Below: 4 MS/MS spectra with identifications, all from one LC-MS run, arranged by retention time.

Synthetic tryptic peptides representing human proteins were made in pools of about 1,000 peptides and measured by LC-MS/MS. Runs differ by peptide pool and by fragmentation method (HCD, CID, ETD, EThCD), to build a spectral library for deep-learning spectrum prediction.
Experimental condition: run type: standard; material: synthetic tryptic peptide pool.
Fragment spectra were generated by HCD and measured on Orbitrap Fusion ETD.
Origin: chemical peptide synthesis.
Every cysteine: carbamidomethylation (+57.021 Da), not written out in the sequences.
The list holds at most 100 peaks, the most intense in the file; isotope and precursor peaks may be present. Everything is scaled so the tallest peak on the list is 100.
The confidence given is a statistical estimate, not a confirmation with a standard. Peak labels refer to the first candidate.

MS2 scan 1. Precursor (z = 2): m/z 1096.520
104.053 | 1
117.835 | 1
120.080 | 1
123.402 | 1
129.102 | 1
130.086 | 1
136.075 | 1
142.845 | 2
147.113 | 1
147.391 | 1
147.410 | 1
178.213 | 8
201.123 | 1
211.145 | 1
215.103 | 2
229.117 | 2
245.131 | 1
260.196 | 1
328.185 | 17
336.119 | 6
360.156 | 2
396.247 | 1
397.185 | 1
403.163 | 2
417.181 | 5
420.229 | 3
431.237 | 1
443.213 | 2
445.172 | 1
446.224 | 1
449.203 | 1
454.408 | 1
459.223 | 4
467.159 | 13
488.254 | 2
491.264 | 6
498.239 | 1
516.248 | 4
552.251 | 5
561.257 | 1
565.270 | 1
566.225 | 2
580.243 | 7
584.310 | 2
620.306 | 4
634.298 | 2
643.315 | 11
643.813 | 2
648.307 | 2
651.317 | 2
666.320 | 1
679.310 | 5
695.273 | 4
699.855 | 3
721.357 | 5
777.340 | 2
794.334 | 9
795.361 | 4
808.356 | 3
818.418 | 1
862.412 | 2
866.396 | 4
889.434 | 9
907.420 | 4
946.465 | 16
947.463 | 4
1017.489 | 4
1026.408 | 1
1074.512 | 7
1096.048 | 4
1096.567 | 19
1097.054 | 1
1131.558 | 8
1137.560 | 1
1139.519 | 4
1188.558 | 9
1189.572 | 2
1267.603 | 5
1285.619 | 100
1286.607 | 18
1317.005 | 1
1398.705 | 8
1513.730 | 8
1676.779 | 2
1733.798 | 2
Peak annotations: 1285.62 (y14), 1286.61 (y14 iso1), 328.19 (b3), 946.47 (y9), 467.16 (MGYD internal), 643.32 (y14^2), 1188.56 (y13), 889.43 (y8), 794.33 (b7), 1398.71 (y15), 1513.73 (y16), 1131.56 (y12), 1074.51 (y11), 336.12 (GYD internal), 491.26 (y4), 1267.60 (y14-H2O), 721.36 (y6), 417.18 (DIMG internal), 679.31 (b6), 620.31 (y5), 907.42 (b8), 1017.49 (y10), 947.46 (y9 iso1), 516.25 (b5), 459.22 (b4), 420.23 (y3), 699.86 (y15^2), 1189.57 (y13 iso1), 229.12 (DI internal), 360.16 (DIM internal), 634.30 (y14-H2O^2), 1676.78 (y17), 488.25 (a5), 215.10 (b2), 1733.80 (y18), 651.32 (a6), 643.81 (y14^2 iso1), 245.13 (IM internal), 397.19 (PGGGAG internal), 136.08 (Imm-Y), 498.24 (b5-H2O), 449.20 (GYDL internal), 201.12 (DI-CO internal), 129.10 (y1-H2O), 260.20 (y2), 431.24 (a4), 211.15 (LP internal), 147.11 (y1), 104.05 (Imm-M), 130.09 (y1-NH3)
Possible sequences:
* VDIMGYDLPGGGAGPATEACLK, high
Monoisotopic mass: 2191.0289 Da
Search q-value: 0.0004

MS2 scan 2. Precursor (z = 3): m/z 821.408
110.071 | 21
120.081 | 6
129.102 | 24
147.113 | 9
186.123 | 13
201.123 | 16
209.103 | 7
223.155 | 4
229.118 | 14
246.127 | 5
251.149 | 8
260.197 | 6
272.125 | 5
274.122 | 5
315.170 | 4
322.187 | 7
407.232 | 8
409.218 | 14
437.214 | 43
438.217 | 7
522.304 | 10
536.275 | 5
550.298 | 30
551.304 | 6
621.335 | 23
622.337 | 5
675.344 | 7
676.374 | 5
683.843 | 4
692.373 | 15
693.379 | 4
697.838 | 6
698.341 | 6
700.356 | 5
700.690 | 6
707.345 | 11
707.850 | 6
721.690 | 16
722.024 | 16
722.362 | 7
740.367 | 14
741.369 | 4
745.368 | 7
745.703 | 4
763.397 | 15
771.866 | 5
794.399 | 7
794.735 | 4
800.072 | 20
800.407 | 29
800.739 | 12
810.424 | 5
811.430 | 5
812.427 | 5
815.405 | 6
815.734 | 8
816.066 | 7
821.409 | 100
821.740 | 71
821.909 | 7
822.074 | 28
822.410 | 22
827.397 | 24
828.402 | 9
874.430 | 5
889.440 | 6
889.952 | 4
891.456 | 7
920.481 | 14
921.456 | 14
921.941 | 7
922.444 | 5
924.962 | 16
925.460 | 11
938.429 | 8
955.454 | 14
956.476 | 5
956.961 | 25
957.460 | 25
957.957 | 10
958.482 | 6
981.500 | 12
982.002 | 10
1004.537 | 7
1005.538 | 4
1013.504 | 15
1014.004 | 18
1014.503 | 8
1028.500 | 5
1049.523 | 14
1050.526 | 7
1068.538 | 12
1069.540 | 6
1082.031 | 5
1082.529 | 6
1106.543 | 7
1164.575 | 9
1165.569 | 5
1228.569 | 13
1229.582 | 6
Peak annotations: 821.41 (precursor^3), 821.74 (precursor^3 iso1), 437.21 (b4), 550.30 (b5), 800.41 (precursor-CH4SO^3 iso1), 822.07 (precursor^3 iso2), 956.96 (y17^2), 957.46 (y17^2 iso1), 129.10 (y1-H2O), 827.40 (y7), 621.34 (b6), 822.41 (precursor^3 iso3), 110.07 (Imm-H), 800.07 (precursor-CH4SO^3), 1014.00 (y18^2 iso1), 722.02 (y19^3 iso1), 924.96 (y17-CH4SO^2), 201.12 (a2), 721.69 (y19^3), 763.40 (y7-CH4SO), 1013.50 (y18^2), 692.37 (b7), 740.37 (y6), 409.22 (a4), 1049.52 (b10), 229.12 (b2), 955.45 (y8), 920.48 (b9), 186.12 (GK internal), 1228.57 (y10), 800.74 (precursor-CH4SO^3 iso2), 1068.54 (y9), 981.50 (y18-CH4SO^2), 925.46 (y17-CH4SO^2 iso1), 707.35 (y12^2), 957.96 (y17^2 iso2), 522.30 (a5), 982.00 (y18-CH4SO^2 iso1), 1164.58 (y10-CH4SO), 828.40 (y7 iso1), 147.11 (y1), 938.43 (y8-NH3), 1014.50 (y18^2 iso2), 251.15 (HL internal), 407.23 (y3), 815.73 (precursor-H2O^3 iso1), 322.19 (LAH internal), 438.22 (b4 iso1), 209.10 (AH internal), 1050.53 (b10 iso1), 1106.54 (b11), 1004.54 (y9-CH4SO), 745.37 (y20^3), 816.07 (precursor-H2O^3 iso2), 722.36 (y19^3 iso2), 891.46 (y8-CH4SO), 675.34 (y12-CH4SO^2), 551.30 (b5 iso1), 1082.53 (y19^2 iso1), 1069.54 (y9 iso1), 697.84 (b13^2), 1229.58 (y10 iso1), 120.08 (Imm-F), 260.20 (y2), 815.41 (precursor-H2O^3), 707.85 (y12^2 iso1), 698.34 (b13^2 iso1), 622.34 (b6 iso1), 246.13 (CL-CO internal), 676.37 (y6-CH4SO), 1165.57 (y10-CH4SO iso1), 536.28 (y4), 771.87 (y13^2), 272.13 (AAE internal), 274.12 (CL internal), 1028.50 (b19^2), 1082.03 (y19^2), 315.17 (EGK internal), 741.37 (y6 iso1), 223.16 (HL-CO internal), 693.38 (b7 iso1), 745.70 (y20^3 iso1), 1005.54 (y9-CH4SO iso1)
Possible sequences:
* DLAHLAAEVEGKCLQSGFEM[+15.9949]LK, high
Monoisotopic mass: 2461.1981 Da
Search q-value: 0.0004

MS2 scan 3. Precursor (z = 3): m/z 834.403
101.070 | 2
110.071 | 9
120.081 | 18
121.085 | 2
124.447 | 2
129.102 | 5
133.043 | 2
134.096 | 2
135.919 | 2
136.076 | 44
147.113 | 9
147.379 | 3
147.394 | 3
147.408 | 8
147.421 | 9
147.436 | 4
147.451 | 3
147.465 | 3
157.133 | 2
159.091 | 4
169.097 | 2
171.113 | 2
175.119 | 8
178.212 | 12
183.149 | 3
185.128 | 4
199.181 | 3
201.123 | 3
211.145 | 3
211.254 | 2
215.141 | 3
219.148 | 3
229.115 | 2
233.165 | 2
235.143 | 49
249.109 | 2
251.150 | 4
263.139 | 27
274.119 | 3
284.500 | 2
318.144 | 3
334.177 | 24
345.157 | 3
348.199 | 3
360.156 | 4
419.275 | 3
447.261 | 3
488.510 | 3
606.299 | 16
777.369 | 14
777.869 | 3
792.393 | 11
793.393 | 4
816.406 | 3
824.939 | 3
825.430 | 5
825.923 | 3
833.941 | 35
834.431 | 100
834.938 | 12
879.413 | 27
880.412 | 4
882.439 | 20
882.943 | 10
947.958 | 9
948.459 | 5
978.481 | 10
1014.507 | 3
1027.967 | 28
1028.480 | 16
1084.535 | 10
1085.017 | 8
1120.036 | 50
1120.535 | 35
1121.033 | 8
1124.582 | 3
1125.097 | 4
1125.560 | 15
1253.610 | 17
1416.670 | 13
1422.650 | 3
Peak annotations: 1120.04 (y19^2), 235.14 (a2), 136.08 (Imm-Y), 1120.54 (y19^2 iso1), 1027.97 (y17^2), 879.41 (y7), 263.14 (b2), 334.18 (b3), 882.44 (y15^2), 120.08 (Imm-F), 1253.61 (y11), 606.30 (y5), 1028.48 (y17^2 iso1), 1125.56 (y9), 777.37 (y13^2), 1416.67 (y12), 792.39 (y6), 978.48 (y8), 882.94 (y15^2 iso1), 110.07 (Imm-H), 947.96 (y16^2), 175.12 (y1), 1121.03 (y19^2 iso2), 948.46 (y16^2 iso1), 185.13 (AI internal), 159.09 (Imm-W), 880.41 (y7 iso1), 251.15 (LH internal), 793.39 (y6 iso1), 345.16 (AIC internal), 447.26 (b4), 777.87 (y13^2 iso1), 183.15 (PL-CO internal), 348.20 (PLH internal), 211.15 (PL internal), 274.12 (IC internal), 157.13 (AI-CO internal), 133.04 (Imm-C(cam)), 171.11 (VA internal), 121.09 (Imm-F iso1)
Possible sequences:
* YVAICMPLHYGAFVSWGTCIR, high
Monoisotopic mass: 2500.1854 Da
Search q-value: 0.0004

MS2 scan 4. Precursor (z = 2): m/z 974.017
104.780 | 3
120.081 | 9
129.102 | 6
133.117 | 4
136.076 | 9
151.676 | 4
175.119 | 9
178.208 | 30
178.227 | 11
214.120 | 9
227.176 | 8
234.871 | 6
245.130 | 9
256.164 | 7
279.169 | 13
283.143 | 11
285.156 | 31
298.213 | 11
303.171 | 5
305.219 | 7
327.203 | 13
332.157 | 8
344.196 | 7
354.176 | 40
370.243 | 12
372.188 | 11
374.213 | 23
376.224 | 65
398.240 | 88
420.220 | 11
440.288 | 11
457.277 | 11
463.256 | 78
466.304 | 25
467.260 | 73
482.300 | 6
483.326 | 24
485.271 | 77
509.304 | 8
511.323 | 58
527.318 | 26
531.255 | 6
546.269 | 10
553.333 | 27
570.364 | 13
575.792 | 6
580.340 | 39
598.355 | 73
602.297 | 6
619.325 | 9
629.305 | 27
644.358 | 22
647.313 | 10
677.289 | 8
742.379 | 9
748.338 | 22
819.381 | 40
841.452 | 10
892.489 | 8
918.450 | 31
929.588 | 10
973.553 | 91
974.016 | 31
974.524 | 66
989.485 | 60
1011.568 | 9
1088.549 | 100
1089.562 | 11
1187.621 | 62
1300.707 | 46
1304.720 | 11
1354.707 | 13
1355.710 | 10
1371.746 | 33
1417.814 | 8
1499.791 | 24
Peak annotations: 1088.55 (y12), 974.52 (precursor^2 iso1), 1187.62 (y13), 989.49 (y11), 1300.71 (y14), 819.38 (y9), 1371.75 (y15), 285.16 (b4), 918.45 (y10), 974.02 (precursor^2), 629.31 (b8-H2O), 1499.79 (y17), 374.21 (y4), 748.34 (y8), 1354.71 (y15-NH3), 1089.56 (y12 iso1), 546.27 (y6), 1355.71 (y15-NH3 iso1), 841.45 (b10-H2O), 647.31 (b8), 1011.57 (b12-H2O), 175.12 (y1), 136.08 (Imm-Y), 619.33 (a8), 742.38 (b9-H2O), 256.16 (AAL internal), 303.17 (y3)
Possible sequences:
* GLGGYGAALVVAVAAMGDAGAR, fairly high
Monoisotopic mass: 1946.0044 Da
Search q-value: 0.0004